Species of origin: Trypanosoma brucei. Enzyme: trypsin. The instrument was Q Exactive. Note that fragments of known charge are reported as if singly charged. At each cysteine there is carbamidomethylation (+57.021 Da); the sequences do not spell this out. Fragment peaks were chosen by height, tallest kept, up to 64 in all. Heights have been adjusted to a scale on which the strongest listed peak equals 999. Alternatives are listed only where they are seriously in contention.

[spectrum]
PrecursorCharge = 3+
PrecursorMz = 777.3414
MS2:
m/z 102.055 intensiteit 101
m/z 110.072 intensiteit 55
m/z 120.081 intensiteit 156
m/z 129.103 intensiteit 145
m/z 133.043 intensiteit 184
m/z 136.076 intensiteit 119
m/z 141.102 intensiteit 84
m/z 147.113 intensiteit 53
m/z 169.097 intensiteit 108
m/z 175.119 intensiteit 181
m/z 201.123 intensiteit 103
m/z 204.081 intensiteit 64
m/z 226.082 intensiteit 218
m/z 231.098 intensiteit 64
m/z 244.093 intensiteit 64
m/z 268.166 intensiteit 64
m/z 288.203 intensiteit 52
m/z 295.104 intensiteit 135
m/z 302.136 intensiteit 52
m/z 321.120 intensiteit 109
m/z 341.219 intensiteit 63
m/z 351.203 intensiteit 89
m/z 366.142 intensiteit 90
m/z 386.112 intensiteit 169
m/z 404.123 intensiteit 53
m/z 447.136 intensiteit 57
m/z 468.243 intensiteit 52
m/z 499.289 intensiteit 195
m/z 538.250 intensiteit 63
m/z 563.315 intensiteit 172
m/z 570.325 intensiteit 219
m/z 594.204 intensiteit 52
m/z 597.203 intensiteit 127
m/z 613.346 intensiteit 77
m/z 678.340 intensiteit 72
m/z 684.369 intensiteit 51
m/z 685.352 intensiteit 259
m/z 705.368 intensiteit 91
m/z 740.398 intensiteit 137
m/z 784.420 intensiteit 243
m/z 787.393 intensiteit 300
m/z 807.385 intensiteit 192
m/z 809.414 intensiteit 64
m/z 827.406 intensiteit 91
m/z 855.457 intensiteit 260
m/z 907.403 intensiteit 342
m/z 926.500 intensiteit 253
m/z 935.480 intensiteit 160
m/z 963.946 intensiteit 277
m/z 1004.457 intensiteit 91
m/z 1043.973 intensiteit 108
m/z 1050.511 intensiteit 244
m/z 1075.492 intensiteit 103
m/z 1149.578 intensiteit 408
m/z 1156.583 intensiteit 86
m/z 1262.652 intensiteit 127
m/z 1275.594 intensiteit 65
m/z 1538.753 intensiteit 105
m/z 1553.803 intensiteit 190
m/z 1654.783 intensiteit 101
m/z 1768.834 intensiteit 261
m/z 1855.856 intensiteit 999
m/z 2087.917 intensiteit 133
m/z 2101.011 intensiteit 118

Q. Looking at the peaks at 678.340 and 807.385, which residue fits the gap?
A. With a residue mass of 129.043, glutamate (E) matches the gap of 129.045.

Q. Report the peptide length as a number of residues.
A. A total of 20 residues.

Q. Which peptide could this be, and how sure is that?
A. ENCASDDEFIVDKEDSSLTR, probability 99%

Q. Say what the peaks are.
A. 175.119 y1, 563.315 y5, 678.340 y6, 807.385 y7, 935.480 y8, 468.243 y8²⁺, 1050.511 y9, 1149.578 y10, 1262.652 y11, 705.368 y12²⁺, 1538.753 y13, 827.406 y14²⁺, 1768.834 y15, 1855.856 y16, 963.946 y17²⁺, 1043.973 y18²⁺, 244.093 b2, 404.123 b3, 226.082 b2-H2O, 386.112 b3-H2O, 102.055 a1, 201.123 SL internal, 447.136 SDDE internal, 120.081 F immonium, 133.043 C(cam) immonium

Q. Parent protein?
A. Alpha N-terminal protein methyltransferase 1 (Tb06.4M18.660, Q584S3), residues 193 to 212.